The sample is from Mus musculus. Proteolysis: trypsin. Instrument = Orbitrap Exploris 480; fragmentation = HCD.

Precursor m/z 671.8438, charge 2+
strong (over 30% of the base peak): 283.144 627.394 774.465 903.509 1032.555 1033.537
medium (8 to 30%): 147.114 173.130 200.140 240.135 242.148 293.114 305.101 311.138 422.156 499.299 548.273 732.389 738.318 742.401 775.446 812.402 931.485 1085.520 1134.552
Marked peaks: 147.114 (y(1) +K) | 627.394 (y(5)) | 774.465 (y(6) +F) | 903.509 (y(7) +E) | 1032.555 (y(8) +E) | 311.138 (b(2) +FY) | 283.144 (a(2)) | 293.114 (YE internal) | 422.156 (YEE internal)
Likeliest peptide: FYEEFPINRK 99%
Modified residues: none
Monoisotopic mass: 1341.6717 Da
Precursor mass error: +1.0 ppm
Cleavages seen: 5 of 9
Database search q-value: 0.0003
Source protein: N-acetylgalactosamine-6-sulfatase (Galns, Q571E4)
Residues: 187-196
Taxon: Mus musculus
Neutral mass: 1341.673 Da